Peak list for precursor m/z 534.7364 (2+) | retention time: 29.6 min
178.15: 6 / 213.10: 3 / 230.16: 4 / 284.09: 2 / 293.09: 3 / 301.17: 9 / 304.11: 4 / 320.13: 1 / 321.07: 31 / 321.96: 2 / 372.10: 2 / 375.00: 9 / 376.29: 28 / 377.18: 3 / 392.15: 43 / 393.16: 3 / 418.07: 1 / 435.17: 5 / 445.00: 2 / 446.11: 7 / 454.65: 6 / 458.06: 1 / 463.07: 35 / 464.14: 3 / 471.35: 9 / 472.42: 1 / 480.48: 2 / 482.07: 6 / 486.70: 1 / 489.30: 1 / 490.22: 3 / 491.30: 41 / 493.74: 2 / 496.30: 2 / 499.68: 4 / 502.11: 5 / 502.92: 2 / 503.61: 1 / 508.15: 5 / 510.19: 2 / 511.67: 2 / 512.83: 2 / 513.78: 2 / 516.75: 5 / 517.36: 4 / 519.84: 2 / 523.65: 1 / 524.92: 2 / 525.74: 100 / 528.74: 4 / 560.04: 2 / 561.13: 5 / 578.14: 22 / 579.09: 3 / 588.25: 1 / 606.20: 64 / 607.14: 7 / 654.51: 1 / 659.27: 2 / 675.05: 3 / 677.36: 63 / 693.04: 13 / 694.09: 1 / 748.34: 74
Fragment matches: precursor-H2O^2+ 525.74 | y(5) 748.34 | y(3) 606.20 | y(4) 677.36 | b(3) 392.15 | y(2) 491.30 | b(4) 463.07 | b(2) 321.07 | y(1) 376.29 | b(5) 578.14 | b(6) 693.04 | y(5)^2+ or b(3)-NH3 375.00 | y(3) M+1 607.14 | a(4) 435.17 | b(3) M+1 393.16 | b(5) M+1 579.09 | b(4) M+1 464.14 | y(1) M+1 377.18 | a(2) 293.09 | y(4)-H2O 659.27 | b(6) M+1 694.09
Best match: C[Carbamidomethyl]C[Carbamidomethyl]AADDK[TMT6plex], 0.99
Chemical formula: C38[13C]4H70N11[15N]O16S2; Calculated monoisotopic mass: 1067.4579 Da; Mass error: +0.4 ppm; Bonds covered: 5 of 6; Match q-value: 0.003; From protein: Albumin (ALB, P02769); Location: 581-587

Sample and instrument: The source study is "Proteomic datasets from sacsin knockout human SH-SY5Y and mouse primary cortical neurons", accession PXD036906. Sample: Mus musculus. The digesting enzyme was trypsin. Fragmentation method: CID. Fragment tolerance: 0.5 m/z.